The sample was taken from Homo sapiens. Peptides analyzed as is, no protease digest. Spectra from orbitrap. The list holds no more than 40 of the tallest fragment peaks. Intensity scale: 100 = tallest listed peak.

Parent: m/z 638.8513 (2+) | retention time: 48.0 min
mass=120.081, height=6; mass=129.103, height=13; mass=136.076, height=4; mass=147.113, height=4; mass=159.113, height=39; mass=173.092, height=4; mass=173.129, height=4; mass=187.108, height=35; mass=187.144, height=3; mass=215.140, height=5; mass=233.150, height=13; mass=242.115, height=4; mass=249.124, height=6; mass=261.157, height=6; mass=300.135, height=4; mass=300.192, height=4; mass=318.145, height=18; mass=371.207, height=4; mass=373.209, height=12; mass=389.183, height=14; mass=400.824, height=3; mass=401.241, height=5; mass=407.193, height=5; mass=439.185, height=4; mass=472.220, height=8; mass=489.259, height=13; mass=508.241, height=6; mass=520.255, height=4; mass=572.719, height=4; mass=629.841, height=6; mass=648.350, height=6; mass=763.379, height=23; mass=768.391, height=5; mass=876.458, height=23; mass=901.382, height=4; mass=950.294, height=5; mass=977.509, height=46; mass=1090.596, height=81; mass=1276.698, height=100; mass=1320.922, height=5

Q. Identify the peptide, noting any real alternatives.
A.
1. SVLTIDKMQNK | 99%

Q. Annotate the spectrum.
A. 1276.698 -> prec, 1090.596 -> y9, 977.509 -> y8, 159.113 -> a2, 187.108 -> b2, 876.458 -> y7, 763.379 -> y6, 489.259 -> y8++, 129.103 -> y1-H2O, 648.350 -> y5, 261.157 -> y2, 629.841 -> prec-H2O++, 215.140 -> int LT, 401.241 -> b4, 520.255 -> y4, 147.113 -> y1, 371.207 -> y3-H2O, 300.192 -> b3, 187.144 -> int LT-CO

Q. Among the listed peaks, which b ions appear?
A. b2, b3 and b4.

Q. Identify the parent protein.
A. Vascular endothelial growth factor receptor 1 (FLT1, P17948), residues 294 to 304.